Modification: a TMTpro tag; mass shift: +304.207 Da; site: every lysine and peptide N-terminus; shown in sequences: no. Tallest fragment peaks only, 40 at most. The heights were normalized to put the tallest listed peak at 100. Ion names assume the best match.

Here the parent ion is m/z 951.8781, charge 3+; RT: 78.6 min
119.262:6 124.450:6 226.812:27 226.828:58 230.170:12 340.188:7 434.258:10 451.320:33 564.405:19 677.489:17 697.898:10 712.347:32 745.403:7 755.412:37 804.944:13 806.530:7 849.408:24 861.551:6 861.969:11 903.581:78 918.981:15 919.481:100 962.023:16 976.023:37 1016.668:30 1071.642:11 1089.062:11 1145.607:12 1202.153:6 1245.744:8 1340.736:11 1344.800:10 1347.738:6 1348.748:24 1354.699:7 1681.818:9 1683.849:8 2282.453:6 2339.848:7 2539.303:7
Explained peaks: {"919.48": "b10++", "903.58": "y5+", "755.41": "b7++", "976.02": "b11++", "451.32": "y1+", "712.35": "b3+", "1016.67": "y6+", "849.41": "b4+", "564.41": "y2+", "677.49": "y3+", "804.94": "b8++", "1145.61": "b14++", "861.97": "b9++", "1071.64": "y13++", "1089.06": "b13++", "434.26": "b1+", "1344.80": "y9+", "697.90": "b6++", "1245.74": "y8+", "340.19": "internal LPE", "806.53": "y4+", "1202.15": "b15++"}
Plausible peptides:
* EYDHIKDVNDLPELLK (confident)
Chemical formula: C111[13C]21H212N24[15N]6O38 | Precursor mass error: +0.7 ppm | Intensity explained: 69% | Precursor neutral mass: 2852.612 Da

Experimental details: The digestion used trypsin. Mass spectrometer: Orbitrap Fusion Lumos.